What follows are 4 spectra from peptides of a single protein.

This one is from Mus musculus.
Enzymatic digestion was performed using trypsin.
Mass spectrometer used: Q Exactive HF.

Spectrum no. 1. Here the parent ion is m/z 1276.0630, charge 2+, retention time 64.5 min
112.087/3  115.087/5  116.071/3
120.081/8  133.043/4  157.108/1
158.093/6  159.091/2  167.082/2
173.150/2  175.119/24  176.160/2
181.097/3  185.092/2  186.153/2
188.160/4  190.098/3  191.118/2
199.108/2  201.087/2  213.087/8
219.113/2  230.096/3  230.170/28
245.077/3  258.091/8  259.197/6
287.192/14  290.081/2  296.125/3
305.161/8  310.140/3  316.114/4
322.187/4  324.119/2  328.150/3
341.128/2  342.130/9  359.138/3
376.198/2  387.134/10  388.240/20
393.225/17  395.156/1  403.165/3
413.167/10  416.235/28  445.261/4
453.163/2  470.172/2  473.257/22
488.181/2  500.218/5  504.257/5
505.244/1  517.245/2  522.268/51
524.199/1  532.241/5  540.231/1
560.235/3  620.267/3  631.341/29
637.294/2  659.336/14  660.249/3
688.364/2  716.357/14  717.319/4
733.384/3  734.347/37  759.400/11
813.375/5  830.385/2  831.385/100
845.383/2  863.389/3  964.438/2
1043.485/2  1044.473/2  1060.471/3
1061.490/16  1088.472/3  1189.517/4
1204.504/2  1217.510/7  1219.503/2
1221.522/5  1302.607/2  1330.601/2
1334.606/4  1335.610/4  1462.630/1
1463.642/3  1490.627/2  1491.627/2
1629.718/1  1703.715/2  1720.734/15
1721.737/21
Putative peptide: (+229.16)-GEGWGDPC(+57.02)ELC(+57.02)PTEPDEAFR, probability 0.99
Annotation:
112.087 imm. R-NH3
120.081 imm. F
133.043 imm. C(cam)
157.108 y1-H2O
158.093 y1-NH3
159.091 imm. W
175.119 y1
181.097 internal PT-H2O
185.092 internal DP-CO
191.118 internal AF-CO
199.108 internal PT
201.087 internal EA
213.087 internal DP
219.113 internal AF
230.096 internal PC(+57.02)-CO
230.170 cleaved tag
245.077 internal DE
258.091 internal PC(+57.02)
259.197 a1
287.192 b1
290.081 internal C(+57.02)E
305.161 y2-NH3
310.140 internal PTE-H2O
316.114 internal DEA
322.187 y2
324.119 internal EPD-H2O
328.150 internal PTE
342.130 internal EPD
359.138 internal WGD
376.198 y3-NH3
387.134 internal PC(+57.02)E
388.240 a2
393.225 y3
403.165 internal C(+57.02)EL
413.167 internal PDEA
416.235 b2
445.261 a3
473.257 b3
488.181 internal C(+57.02)PTE
500.218 internal PC(+57.02)EL
504.257 y4-H2O
505.244 y4-NH3
522.268 y4
540.231 internal PTEPD
560.235 internal PDEAF
620.267 y5-NH3
631.341 a4
637.294 y5
659.336 b4
660.249 internal PC(+57.02)ELC(+57.02)
688.364 a5
716.357 b5
717.319 y6-NH3
734.347 y6
813.375 b6-H2O
831.385 b6
845.383 y7-H2O
863.389 y7
964.438 y8
1043.485 y9-H2O
1044.473 y9-NH3
1060.471 a8
1061.490 y9
1088.472 b8
1189.517 a9
1204.504 y10-NH3
1217.510 b9
1221.522 y10
1302.607 a10
1330.601 b10
1334.606 y11
1335.610 y11 M+1
1462.630 a11
1463.642 y12
1490.627 b11
1491.627 b11 M+1
1703.715 y14-NH3
1720.734 y14
1721.737 y14 M+1

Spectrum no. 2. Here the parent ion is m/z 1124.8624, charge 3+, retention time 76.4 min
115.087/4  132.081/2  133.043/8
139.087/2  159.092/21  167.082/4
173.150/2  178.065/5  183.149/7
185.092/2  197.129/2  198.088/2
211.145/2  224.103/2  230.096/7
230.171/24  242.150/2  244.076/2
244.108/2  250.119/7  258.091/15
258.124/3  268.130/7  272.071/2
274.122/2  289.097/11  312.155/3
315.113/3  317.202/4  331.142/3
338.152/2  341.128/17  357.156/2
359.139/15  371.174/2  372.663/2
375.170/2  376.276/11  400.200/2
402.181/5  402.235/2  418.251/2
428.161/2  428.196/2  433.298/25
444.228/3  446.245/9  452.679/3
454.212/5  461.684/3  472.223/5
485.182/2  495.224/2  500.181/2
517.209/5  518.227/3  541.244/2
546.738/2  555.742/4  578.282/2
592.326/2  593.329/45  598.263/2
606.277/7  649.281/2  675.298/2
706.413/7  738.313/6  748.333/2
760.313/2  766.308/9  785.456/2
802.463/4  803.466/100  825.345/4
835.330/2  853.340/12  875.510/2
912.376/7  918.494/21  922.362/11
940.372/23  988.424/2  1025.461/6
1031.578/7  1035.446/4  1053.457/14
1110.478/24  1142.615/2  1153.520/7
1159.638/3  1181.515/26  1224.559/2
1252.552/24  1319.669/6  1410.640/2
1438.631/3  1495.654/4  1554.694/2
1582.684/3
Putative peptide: (+229.16)-SEC(+57.02)C(+57.02)SSLGAAWGSPC(+57.02)TIC(+57.02)QLDPIC(+57.02)GK(+229.16), probability 0.99
Annotation:
133.043 imm. C(cam)
159.092 imm. W
167.082 internal SP-H2O
183.149 internal PI-CO
185.092 internal SP
211.145 internal PI
230.096 internal PC(+57.02)-CO
230.171 cleaved tag
242.150 internal QL
244.108 internal WG
258.091 internal PC(+57.02)
258.124 internal AW
274.122 internal IC(+57.02)
289.097 internal C(+57.02)Q
317.202 b1
331.142 internal WGS
341.128 internal PC(+57.02)T-H2O
359.139 internal PC(+57.02)T
371.174 internal PIC(+57.02)
375.170 internal C(+57.02)TI
376.276 y1
402.181 internal IC(+57.02)Q
402.235 y5 2+
418.251 a2
428.196 internal WGSP
433.298 y2
446.245 b2
472.223 internal PC(+57.02)TI
517.209 internal C(+57.02)QLD
578.282 a3
593.329 y3
606.277 b3
706.413 y4
738.313 a4
760.313 internal PC(+57.02)TIC(+57.02)Q
766.308 b4
803.466 y5
825.345 a5
835.330 b5-H2O
853.340 b5
912.376 a6
918.494 y6
922.362 b6-H2O
940.372 b6
1025.461 a7
1031.578 y7
1035.446 b7-H2O
1053.457 b7
1110.478 b8
1142.615 y8-NH3
1153.520 a9
1159.638 y8
1181.515 b9
1224.559 a10
1252.552 b10
1319.669 y9
1410.640 a11
1438.631 b11
1495.654 b12
1554.694 a13
1582.684 b13

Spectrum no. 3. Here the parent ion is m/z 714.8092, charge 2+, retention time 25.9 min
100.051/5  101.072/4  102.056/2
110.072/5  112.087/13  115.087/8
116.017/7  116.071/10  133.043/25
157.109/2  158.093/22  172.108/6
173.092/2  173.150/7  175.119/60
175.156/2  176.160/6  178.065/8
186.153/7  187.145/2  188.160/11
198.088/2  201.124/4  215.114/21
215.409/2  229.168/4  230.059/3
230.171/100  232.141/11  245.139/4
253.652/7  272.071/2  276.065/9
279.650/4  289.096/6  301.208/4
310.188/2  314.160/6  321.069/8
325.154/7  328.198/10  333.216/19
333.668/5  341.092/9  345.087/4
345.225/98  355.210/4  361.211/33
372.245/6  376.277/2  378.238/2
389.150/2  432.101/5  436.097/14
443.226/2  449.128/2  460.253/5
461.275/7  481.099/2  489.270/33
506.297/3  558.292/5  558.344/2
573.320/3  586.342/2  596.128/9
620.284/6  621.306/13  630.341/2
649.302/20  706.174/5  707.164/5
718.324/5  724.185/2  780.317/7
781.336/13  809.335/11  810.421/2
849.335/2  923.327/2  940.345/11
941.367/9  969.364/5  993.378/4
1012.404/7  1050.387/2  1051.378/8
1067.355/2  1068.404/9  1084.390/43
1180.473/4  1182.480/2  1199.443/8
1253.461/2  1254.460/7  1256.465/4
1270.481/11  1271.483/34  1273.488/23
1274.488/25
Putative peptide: (+229.16)-MQC(+57.02)C(+57.02)C(+57.02)DLGR, probability 0.99
Annotation:
101.072 imm. Q
112.087 imm. R-NH3
133.043 imm. C(cam)
157.109 y1-H2O
158.093 y1-NH3
175.119 y1
215.114 y2-NH3
230.171 cleaved tag
232.141 y2
276.065 internal C(+57.02)D
289.096 internal QC(+57.02)
321.069 internal C(+57.02)C(+57.02)
328.198 y3-NH3
333.216 a1
345.225 y3
361.211 b1
389.150 internal C(+57.02)DL
436.097 internal C(+57.02)C(+57.02)D
443.226 y4-NH3
449.128 internal QC(+57.02)C(+57.02)
460.253 y4
461.275 a2
481.099 internal C(+57.02)C(+57.02)C(+57.02)
489.270 b2
596.128 internal C(+57.02)C(+57.02)C(+57.02)D
620.284 y5
621.306 a3
649.302 b3
780.317 y6
781.336 a4
809.335 b4
923.327 y7-NH3
940.345 y7
941.367 a5
969.364 b5
1050.387 y8-H2O
1051.378 y8-NH3
1067.355 b6-NH3
1068.404 y8
1084.390 b6

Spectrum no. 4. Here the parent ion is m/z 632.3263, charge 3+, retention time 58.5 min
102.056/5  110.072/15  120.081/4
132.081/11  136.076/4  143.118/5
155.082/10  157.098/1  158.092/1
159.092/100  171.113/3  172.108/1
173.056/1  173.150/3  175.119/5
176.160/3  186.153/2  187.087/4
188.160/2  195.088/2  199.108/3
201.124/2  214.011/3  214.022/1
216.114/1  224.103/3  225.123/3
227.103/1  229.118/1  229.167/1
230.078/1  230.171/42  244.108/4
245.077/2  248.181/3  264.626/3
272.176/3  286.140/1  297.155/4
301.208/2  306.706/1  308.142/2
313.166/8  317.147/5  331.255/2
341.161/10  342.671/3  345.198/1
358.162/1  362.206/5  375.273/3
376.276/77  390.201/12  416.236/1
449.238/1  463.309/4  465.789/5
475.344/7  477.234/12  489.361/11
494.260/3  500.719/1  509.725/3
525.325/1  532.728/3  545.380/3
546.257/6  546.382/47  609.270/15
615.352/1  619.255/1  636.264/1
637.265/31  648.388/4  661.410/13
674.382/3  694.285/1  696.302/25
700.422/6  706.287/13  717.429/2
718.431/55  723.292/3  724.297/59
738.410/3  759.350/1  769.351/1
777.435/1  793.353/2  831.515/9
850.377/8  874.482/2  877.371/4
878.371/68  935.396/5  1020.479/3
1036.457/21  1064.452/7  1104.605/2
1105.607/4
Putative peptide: (+229.16)-C(+57.02)SC(+57.02)SPGWIGDGIK(+229.16), probability 0.99
Annotation:
143.118 internal IG-CO
155.082 internal PG
159.092 imm. W
171.113 internal IG
173.056 internal GD
216.114 internal GW-CO
230.078 internal GDG
230.171 cleaved tag
244.108 internal GW
286.140 internal IGD
341.161 internal PGW
362.206 a1
376.276 y1
390.201 b1
449.238 a2
477.234 b2
489.361 y2
546.382 y3
609.270 a3
619.255 b3-H2O
637.265 b3
661.410 y4
696.302 a4
700.422 y5-H2O
706.287 b4-H2O
718.431 y5
724.297 b4
831.515 y6
850.377 a6
878.371 b6
1036.457 a7
1064.452 b7

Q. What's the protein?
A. Fibrillin-1 (Fbn1, Q61554).